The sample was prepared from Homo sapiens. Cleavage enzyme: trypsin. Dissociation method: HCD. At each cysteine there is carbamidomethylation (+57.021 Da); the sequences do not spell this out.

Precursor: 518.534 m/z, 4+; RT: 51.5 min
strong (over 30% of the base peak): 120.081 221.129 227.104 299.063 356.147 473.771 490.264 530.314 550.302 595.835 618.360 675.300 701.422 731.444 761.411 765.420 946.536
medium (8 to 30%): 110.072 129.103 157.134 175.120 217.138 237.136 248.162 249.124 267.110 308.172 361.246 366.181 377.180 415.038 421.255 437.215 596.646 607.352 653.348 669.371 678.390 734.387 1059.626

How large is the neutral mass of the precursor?
Neutral mass: 2070.107 Da; formula: (m/z − 1.00728) × 4.

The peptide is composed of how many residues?
18 residues long.

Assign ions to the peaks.
175.120 y1; 377.180 y3; 490.264 y4; 618.360 y5; 731.444 y6; 946.536 y8; 473.771 y8++; 1059.626 y9; 530.314 y9++; 595.835 y10++; 669.371 y11++; 761.411 y13++; 596.646 y15+++; 653.348 y17+++; 421.255 b4; 550.302 b5; 734.387 b7; 157.134 a2; 227.104 internal EP; 237.136 internal VH; 267.110 internal HE; 308.172 internal AVH; 366.181 internal VHE; 437.215 internal AVHE; 110.072 immonium H; 120.081 immonium F

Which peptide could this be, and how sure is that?
IAVHEPSFMISQLKISDR
Est. probability: 99%
Alternative assignments: none found